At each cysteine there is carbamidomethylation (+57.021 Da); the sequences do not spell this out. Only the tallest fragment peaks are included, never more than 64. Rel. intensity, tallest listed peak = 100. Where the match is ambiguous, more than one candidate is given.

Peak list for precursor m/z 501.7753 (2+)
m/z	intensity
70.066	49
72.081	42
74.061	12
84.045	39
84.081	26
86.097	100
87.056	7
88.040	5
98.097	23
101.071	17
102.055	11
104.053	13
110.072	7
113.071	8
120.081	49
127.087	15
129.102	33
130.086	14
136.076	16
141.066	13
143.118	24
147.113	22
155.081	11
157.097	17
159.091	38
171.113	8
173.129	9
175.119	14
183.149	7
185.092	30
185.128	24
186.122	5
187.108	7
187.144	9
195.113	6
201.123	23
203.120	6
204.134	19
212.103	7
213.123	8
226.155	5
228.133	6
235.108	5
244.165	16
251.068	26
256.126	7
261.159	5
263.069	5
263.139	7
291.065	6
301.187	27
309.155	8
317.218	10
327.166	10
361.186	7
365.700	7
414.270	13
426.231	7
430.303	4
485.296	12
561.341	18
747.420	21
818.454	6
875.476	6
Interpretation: [Delta:H(2)C(2)]-TGAWFLGPK
Confidence: medium, 80%
Measured neutral mass: 1001.536 Da
Fragment ions: 70.066 [imm(P)]; 74.061 [imm(T)]; 84.081 [imm(K-NH3)]; 86.097 [imm(L/I)]; 120.081 [imm(F)]; 127.087 [int GP-CO]; 129.102 [y1-H2O]; 130.086 [y1-NH3]; 143.118 [int LG-CO]; 147.113 [y1]; 155.081 [int GP]; 157.097 [a2]; 159.091 [imm(W)]; 171.113 [int LG]; 185.092 [b2]; 226.155 [y2-H2O]; 228.133 [a3]; 244.165 [y2]; 256.126 [b3]; 261.159 [int FL]; 301.187 [y3]; 365.700 [y6-NH3++]; 414.270 [y4]; 561.341 [y5]; 747.420 [y6]; 818.454 [y7]; 875.476 [y8]

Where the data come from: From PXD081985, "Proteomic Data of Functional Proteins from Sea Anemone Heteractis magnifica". Tissue lysed in urea buffer with protease inhibitors, 10 kDa ultrafiltration, TCEP reduction, iodoacetamide alkylation, acetone precipitation, trypsin digestion, C18 desalting; Easy-nanoLC 1200 with Q Exactive Plus, positive mode, HCD data-dependent acquisition. Recorded for this sample: organism: Heteractis magnifica; material: tentacle tissue. Proteolytic enzyme: trypsin. Ion dissociation was performed by HCD.